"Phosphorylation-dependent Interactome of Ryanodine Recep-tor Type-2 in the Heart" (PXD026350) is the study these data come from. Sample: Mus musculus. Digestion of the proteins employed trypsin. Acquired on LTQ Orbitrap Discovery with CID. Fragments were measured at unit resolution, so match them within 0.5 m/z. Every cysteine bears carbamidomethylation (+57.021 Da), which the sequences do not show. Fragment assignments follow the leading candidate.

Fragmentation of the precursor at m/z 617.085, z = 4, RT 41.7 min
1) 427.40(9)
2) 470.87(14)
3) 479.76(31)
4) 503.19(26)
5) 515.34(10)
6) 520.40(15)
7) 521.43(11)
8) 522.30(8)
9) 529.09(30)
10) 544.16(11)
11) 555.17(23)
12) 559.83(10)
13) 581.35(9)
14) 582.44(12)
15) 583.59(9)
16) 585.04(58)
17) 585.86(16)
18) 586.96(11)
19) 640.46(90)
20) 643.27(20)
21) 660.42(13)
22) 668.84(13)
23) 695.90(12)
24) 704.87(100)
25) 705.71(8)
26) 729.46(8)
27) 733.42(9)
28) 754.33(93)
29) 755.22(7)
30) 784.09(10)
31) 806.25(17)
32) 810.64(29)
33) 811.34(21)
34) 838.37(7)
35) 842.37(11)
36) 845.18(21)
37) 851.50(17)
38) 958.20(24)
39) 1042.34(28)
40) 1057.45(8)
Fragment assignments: none
Top hit: no reliable match